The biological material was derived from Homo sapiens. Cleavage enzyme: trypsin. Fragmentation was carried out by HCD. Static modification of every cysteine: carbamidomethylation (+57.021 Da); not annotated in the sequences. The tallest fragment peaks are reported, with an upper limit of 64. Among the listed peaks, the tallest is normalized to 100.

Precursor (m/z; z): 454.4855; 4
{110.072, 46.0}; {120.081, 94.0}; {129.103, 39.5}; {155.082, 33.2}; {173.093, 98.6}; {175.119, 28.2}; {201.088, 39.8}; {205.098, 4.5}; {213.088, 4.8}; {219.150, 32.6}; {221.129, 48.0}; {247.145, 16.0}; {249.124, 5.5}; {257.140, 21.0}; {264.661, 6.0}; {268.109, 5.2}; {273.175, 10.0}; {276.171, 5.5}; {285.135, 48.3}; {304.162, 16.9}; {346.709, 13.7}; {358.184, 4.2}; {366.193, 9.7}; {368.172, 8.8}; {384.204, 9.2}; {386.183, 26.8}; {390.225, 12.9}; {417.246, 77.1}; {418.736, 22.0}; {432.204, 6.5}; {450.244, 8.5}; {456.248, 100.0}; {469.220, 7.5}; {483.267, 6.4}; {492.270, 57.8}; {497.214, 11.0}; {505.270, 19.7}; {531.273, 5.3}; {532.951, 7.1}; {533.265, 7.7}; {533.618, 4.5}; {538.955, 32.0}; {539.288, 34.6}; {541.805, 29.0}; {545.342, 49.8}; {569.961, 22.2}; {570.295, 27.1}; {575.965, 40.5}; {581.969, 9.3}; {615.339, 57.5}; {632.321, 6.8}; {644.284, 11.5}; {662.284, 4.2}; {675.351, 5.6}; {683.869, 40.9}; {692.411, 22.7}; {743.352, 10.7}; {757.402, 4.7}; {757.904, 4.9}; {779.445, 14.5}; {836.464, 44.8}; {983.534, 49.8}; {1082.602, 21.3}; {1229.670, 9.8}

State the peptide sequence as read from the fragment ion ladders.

A precursor at m/z 454.4855 with charge 4+ means a neutral mass of 1813.913 Da.

The y ladder begins at 19.018 (water plus a proton) and is read from the C-terminus:
y1 175.119: +156.101 = R
y2 304.162: +129.043 = E
y3 417.246: +113.084 = L/I
y4 545.342: +128.096 = K
y5 692.411: +147.069 = F
y6 779.445: +87.034 = S
y7 836.464: +57.019 = G
y8 983.534: +147.070 = F
y9 1082.602: +99.068 = V
y10 1229.670: +147.068 = F
Beyond the last y ion, up to the whole peptide (MH+): 585.25 = a gap (residues unknown)

Putting the steps together: [gap 585.25]FVFGSFKLER. This is not a full sequence. Read L as L or I.

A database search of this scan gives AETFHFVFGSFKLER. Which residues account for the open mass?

585.25 Da is AETFH, whose residues add up to 585.255.
The peptide's calculated mass is 1813.915 Da.

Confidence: very strong
Marked peaks: H immonium at 110.072 | F immonium at 120.081 | a2 at 173.093 | y1 at 175.119 | b2 at 201.088 | int. FG at 205.098 | int. FV-CO at 219.150 | int. TF-CO at 221.129 | int. FV at 247.145 | int. TF at 249.124 | int. FH-CO at 257.140 | y4-NH3^2 at 264.661 | y4^2 at 273.175 | int. FK at 276.171 | int. FH at 285.135 | y2 at 304.162 | y5^2 at 346.709 | int. TFH-H2O at 368.172 | int. HFV at 384.204 | int. TFH at 386.183 | y6^2 at 390.225 | y3 at 417.246 | y7^2 at 418.736 | int. FHF at 432.204 | y11^3 at 456.248 | y8-H2O^2 at 483.267 | y8^2 at 492.270 | y12^3 at 505.270 | int. FHFV at 531.273 | y13^3 at 538.955 | y13^3 isotope at 539.288 | y9^2 at 541.805 | y4 at 545.342 | y14^3 at 581.969 | y10^2 at 615.339 | y11-NH3^2 at 675.351 | y11^2 at 683.869 | y5 at 692.411 | y12^2 at 757.402 | y12^2 isotope at 757.904 | y6 at 779.445 | y7 at 836.464 | y8 at 983.534 | y9 at 1082.602 | y10 at 1229.670